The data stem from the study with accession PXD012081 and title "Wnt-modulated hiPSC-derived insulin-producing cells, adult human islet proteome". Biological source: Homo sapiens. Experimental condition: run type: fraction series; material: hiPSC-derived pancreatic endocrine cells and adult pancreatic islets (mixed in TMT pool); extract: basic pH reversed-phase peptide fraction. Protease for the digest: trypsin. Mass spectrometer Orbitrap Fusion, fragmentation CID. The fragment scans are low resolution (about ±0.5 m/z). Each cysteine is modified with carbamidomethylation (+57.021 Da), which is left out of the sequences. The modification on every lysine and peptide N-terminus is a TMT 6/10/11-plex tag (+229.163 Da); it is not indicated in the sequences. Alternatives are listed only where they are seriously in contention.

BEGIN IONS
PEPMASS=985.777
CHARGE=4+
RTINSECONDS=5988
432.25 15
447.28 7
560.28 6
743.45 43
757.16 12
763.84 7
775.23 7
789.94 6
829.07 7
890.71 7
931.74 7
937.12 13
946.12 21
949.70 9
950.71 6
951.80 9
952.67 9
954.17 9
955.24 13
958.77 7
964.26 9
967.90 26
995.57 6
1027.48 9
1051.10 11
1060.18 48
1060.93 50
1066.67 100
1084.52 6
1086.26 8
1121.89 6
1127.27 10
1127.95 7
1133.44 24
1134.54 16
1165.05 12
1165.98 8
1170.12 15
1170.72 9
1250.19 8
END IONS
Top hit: SDPVDPDKEPEKEDVSASGPSPEATQLAK - 90%
Mods: only the fixed ones; Molecular formula: C159[13C]16H283N37[15N]4O60; Backbone bonds with an ion: 8 of 28; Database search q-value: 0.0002; Neutral mass: 3939.079 Da
What each peak is: 432.25 b_2, 447.28 y_2, 560.28 y_3, 743.45 b_5, 757.16 b_14+++, 949.70 y_17-H2O++, 955.24 b_7, 958.77 y_17++, 1066.67 y_24+++, 1170.72 y_27+++, 1250.19 y_20++